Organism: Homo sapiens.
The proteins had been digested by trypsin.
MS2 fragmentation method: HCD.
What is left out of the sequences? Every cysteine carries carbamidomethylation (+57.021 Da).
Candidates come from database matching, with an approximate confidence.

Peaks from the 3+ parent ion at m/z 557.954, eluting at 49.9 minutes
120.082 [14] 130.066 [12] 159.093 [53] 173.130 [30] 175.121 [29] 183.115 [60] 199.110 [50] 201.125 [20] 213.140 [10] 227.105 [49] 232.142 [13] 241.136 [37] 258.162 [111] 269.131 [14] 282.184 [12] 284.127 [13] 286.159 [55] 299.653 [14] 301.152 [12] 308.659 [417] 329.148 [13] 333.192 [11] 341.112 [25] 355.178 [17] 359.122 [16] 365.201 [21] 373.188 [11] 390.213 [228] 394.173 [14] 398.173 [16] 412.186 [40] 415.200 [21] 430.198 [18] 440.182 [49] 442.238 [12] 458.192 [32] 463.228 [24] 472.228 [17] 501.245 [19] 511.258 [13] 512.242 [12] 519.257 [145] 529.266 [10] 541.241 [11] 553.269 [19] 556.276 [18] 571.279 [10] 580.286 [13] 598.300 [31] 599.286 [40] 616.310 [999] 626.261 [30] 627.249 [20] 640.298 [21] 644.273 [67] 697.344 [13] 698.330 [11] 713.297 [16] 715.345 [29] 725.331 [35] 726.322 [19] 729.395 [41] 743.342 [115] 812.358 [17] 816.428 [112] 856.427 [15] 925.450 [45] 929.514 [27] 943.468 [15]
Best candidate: WVEGN[+0.9840]GVLSLPEGTGR 99%
Mods: deamidation on N5 | Theoretical neutral mass: 1670.8264 Da | Share of listed intensity explained: 85% | Protein match: Polyunsaturated fatty acid lipoxygenase ALOX15 (ALOX15, P16050) | Location: 99-114 | Protein's organism: Homo sapiens | Measured neutral mass: 1670.840 Da
Fragment assignments: 159.093 = immonium W; 173.130 = int LS-CO; 175.121 = y1; 183.115 = int LS-H2O; 199.110 = int PE-CO; 201.125 = int LS; 227.105 = int PE; 232.142 = y2; 258.162 = a2; 284.127 = int PEG; 286.159 = b2; 299.653 = y6-H2O²⁺; 308.659 = y6²⁺; 329.148 = int GN[+0.9840]GV; 333.192 = y3; 359.122 = int EGN[+0.9840]G; 365.201 = y7²⁺; 373.188 = y4-NH3; 390.213 = y4; 415.200 = b3; 472.228 = b4; 501.245 = y5-H2O; 519.257 = y5; 598.300 = y6-H2O; 599.286 = y6-NH3; 616.310 = y6; 626.261 = b6-H2O; 627.249 = b6-NH3; 644.273 = b6; 715.345 = a7; 725.331 = b7-H2O; 726.322 = b7-NH3; 729.395 = y7; 743.342 = b7; 816.428 = y8; 856.427 = b8; 925.450 = b9-H2O; 929.514 = y9; 943.468 = b9